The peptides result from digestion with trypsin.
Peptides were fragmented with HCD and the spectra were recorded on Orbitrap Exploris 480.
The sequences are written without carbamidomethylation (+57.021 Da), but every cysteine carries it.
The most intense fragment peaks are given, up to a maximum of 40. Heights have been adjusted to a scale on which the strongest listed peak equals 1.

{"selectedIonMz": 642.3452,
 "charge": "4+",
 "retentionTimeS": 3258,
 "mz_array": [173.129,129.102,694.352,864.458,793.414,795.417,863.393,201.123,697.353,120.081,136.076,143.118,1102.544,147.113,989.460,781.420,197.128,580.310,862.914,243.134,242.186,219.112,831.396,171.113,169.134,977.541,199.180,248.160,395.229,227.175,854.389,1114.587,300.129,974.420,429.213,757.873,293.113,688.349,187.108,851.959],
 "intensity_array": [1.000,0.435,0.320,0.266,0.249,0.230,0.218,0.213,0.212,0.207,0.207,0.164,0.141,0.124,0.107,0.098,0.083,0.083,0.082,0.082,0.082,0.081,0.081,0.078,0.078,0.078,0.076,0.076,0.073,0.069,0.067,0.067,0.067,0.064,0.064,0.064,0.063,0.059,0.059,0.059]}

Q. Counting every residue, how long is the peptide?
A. It has 23 residues.

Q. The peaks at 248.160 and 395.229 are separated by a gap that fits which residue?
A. The interval measures 147.069 and matches phenylalanine (F), residue mass 147.068.

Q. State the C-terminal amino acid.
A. Lysine (K)

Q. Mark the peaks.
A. 120.081 Imm-F | 129.102 y1-H2O | 136.076 Imm-Y | 143.118 int. AV-CO | 147.113 y1 | 169.134 int. PV-CO | 171.113 int. AV | 197.128 int. PV | 219.112 int. AF | 242.186 b2 | 248.160 y2 | 300.129 int. NNA | 395.229 y3 | 580.310 y5 | 688.349 b12-H2O 2+ | 694.352 y6 | 697.353 b12 2+ | 793.414 y7 | 795.417 b14 2+ | 851.959 b15 2+ | 864.458 y8 | 977.541 y9 | 989.460 b9 | 1102.544 b10

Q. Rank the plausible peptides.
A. LKAM[Oxidation]EEDGVLKYPVIAVNNAFTK (prob. 99%)

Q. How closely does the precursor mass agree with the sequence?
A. Referenced to the computed m/z of 642.3451, the error is +0.2 ppm.